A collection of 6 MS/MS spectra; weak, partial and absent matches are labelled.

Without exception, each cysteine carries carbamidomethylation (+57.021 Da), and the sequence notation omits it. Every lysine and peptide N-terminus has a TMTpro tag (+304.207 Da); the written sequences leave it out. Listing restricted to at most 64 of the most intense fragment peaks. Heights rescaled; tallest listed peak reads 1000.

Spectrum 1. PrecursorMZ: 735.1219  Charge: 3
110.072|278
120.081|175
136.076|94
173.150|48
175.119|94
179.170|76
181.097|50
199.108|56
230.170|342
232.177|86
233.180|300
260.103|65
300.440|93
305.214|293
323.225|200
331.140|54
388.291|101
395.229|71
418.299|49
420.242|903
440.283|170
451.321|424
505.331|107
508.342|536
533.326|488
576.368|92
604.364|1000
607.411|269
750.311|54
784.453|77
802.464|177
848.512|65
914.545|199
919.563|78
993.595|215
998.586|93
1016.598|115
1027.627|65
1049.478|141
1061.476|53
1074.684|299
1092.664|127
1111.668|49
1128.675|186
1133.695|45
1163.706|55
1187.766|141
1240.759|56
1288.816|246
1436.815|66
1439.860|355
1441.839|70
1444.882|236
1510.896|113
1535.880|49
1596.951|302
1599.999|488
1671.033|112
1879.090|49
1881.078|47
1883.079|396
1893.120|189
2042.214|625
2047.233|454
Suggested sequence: no reliable match

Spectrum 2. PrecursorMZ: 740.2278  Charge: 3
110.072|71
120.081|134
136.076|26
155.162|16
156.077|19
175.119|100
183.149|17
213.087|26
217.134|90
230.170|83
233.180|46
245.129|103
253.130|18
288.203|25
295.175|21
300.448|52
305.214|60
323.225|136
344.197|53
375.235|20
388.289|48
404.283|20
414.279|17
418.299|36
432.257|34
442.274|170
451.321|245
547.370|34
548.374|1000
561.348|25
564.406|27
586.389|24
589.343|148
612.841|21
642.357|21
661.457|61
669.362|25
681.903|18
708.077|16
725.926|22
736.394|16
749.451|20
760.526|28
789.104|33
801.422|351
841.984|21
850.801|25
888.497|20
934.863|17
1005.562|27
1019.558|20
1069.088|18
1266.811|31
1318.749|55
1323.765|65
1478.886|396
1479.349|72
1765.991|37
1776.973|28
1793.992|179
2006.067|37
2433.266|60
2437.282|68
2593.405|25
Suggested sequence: unassigned

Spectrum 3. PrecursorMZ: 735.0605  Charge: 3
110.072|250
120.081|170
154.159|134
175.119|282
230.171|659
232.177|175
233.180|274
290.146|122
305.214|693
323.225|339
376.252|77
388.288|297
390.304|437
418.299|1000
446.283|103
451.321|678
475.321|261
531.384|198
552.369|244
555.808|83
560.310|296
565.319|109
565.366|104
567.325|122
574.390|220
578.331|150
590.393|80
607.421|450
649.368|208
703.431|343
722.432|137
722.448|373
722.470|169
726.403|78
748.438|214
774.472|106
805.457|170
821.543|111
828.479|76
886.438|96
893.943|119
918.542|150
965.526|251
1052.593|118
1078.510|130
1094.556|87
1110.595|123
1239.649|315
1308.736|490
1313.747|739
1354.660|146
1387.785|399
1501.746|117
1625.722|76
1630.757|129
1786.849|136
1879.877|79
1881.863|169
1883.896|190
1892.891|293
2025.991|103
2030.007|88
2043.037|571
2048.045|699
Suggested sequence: unassigned

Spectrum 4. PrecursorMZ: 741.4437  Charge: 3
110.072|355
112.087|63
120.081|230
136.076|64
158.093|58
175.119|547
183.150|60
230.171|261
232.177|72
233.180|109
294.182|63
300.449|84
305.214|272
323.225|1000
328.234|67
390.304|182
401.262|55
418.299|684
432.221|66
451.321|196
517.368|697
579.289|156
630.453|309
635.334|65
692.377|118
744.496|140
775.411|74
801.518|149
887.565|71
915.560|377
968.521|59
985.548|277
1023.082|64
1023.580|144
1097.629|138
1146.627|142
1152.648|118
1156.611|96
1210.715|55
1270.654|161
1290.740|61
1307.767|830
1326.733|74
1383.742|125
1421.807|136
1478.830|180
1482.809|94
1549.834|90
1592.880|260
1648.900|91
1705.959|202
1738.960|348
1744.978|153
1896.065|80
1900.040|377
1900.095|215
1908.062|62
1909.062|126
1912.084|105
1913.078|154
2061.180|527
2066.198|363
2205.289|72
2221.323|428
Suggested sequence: no peptide assigned

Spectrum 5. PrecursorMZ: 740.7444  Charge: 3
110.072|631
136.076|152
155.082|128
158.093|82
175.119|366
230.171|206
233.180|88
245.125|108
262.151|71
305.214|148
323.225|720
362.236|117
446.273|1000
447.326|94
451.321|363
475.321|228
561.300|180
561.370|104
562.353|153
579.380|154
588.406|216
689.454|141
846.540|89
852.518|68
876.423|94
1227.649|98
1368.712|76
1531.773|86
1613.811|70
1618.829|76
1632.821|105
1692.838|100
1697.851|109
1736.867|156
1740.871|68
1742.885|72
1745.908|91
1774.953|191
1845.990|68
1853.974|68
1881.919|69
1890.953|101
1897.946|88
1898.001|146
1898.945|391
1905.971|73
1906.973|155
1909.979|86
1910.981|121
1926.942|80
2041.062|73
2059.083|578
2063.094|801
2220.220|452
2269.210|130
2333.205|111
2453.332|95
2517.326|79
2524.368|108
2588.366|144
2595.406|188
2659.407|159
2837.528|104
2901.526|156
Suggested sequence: not identified

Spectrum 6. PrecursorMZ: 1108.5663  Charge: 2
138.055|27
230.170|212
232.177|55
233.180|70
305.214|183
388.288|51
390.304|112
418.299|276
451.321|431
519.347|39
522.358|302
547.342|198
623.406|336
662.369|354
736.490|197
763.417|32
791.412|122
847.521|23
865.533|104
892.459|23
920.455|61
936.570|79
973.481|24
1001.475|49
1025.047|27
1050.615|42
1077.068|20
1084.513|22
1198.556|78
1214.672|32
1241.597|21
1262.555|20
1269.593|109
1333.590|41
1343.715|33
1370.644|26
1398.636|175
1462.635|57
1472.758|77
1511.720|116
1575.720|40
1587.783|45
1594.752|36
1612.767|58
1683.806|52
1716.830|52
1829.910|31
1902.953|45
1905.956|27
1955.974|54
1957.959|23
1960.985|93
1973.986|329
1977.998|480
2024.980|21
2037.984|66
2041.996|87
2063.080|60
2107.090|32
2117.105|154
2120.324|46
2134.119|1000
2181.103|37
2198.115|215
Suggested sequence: unidentified

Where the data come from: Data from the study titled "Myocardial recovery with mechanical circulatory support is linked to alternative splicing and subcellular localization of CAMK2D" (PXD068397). Taxonomy: Homo sapiens. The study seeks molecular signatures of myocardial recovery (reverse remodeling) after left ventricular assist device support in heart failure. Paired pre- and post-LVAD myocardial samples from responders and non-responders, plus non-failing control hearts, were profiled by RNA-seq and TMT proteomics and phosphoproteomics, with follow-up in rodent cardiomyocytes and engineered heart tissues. Peptides were produced with trypsin as the protease. Spectra were acquired on Q Exactive HF-X. The software merged each recognised isotope cluster into one peak at charge 1.